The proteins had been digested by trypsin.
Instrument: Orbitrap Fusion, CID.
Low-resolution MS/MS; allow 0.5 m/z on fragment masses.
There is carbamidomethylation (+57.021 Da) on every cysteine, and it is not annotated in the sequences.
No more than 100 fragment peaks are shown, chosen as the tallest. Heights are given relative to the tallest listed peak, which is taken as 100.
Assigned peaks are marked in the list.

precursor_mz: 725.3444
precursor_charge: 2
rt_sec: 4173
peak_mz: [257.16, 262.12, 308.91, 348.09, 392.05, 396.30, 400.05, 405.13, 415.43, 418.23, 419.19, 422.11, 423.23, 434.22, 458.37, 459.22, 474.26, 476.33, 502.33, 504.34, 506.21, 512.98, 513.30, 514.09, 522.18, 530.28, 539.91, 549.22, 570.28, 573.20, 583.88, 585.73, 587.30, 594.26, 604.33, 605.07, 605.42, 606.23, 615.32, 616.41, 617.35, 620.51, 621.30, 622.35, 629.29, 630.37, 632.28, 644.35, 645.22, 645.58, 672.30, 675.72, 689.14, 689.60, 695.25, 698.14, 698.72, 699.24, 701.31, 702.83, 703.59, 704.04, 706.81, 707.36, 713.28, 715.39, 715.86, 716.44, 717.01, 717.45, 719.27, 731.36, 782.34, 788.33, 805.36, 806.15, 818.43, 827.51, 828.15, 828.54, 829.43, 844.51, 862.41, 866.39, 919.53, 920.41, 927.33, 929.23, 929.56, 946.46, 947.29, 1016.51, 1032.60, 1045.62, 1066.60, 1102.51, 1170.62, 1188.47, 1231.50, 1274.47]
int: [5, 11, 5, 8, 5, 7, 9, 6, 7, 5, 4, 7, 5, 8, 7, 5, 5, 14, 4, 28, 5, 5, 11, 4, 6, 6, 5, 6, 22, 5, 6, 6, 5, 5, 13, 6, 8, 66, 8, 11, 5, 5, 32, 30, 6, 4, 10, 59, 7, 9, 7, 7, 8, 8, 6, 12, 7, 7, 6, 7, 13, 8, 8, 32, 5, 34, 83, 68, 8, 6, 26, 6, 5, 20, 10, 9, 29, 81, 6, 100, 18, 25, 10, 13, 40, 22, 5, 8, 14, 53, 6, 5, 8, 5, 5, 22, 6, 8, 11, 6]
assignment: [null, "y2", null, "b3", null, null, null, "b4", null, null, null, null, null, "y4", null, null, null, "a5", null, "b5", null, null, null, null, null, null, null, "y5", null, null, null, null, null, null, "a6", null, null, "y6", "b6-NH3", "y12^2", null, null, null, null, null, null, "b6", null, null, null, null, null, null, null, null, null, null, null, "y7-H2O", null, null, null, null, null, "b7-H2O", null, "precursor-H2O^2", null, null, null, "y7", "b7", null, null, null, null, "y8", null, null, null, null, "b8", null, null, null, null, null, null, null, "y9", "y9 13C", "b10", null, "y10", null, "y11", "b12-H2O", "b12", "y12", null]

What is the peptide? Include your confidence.
- FAEGVQVLGDDGDK (0.99)

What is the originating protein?
EF-hand domain-containing protein (AB1Y20_017600, A0AB34JNV8), residues 106 to 119.

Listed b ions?
b3, b4, b5, b6, b7, b8, b10 and b12.

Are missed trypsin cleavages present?
No.